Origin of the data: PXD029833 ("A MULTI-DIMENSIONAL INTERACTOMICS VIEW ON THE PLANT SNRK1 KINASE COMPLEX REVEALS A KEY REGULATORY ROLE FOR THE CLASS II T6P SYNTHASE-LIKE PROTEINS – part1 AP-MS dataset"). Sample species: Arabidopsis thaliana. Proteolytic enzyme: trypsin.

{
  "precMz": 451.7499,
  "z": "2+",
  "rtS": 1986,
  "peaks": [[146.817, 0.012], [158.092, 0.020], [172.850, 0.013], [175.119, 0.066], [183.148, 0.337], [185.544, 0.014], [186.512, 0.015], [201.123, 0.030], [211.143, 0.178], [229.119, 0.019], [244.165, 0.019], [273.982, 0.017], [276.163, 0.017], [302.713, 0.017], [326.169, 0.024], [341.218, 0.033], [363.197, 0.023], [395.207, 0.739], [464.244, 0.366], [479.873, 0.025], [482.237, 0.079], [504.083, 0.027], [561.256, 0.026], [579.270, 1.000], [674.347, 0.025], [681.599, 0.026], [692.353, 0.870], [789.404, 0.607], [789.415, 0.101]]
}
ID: IPLDTSTR
ID confidence: almost certain, 99%
Molecular formula: C38H67N11O14; Monoisotopic mass: 901.4869 Da; Mass error: -1.8 ppm; Observed mass: 901.485 Da
Ions assigned: 158.092 = y1-NH3 | 175.119 = y1 | 183.148 = a2 | 201.123 = internal-LD-CO | 211.143 = b2 | 229.119 = internal-LD | 276.163 = y2 | 326.169 = internal-PLD | 363.197 = y3 | 395.207 = y7++ | 464.244 = y4 | 561.256 = y5-H2O | 579.270 = y5 | 674.347 = y6-H2O | 692.353 = y6